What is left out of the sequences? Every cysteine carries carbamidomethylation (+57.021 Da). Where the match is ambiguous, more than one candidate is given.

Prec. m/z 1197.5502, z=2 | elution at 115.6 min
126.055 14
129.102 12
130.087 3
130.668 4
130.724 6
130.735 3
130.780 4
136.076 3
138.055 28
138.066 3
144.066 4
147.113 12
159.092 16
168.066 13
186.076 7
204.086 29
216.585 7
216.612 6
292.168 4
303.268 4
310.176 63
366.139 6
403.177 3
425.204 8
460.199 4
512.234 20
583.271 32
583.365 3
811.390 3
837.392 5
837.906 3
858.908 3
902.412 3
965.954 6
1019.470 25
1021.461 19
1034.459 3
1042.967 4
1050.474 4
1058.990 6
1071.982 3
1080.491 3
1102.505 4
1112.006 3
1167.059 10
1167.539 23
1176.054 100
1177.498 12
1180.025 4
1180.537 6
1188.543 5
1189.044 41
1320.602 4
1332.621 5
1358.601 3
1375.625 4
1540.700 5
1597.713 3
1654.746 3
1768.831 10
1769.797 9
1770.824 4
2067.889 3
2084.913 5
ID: FSWGAEGQRPGFGYGGR[+0.9840]ASDYK 0.75
Matched peaks: y2+ (310.176) | precursor-NH3++ (1189.044) | y5+ (583.271) | b9+ (1019.470) | y4+ (512.234) | W immonium (159.092) | y1-H2O+ (129.102) | y1+ (147.113) | y3+ (425.204) | b20+ (2084.913) | precursor-H2O++ (1188.543) | b14+ (1540.700) | y2-H2O+ (292.168) | y13+ (1375.625) | b20++ (1042.967) | b4-H2O+ (460.199) | b12+ (1320.602) | Y immonium (136.076) | y20++ (1080.491) | y1-NH3+ (130.087) | y13-NH3+ (1358.601) | b3-H2O+ (403.177) | b20-NH3+ (2067.889) | y20-NH3++ (1071.982) | b16+ (1654.746) | b15+ (1597.713) | b20-NH3++ (1034.459) | y16++ (858.908)

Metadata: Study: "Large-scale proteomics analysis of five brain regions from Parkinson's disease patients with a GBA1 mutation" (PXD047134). This sample is of Homo sapiens origin. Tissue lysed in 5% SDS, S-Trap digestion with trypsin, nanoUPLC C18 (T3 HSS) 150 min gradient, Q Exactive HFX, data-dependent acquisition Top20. Experimental condition: material: brain tissue; clinical group: control. Proteins were digested with trypsin. Fragmentation = HCD.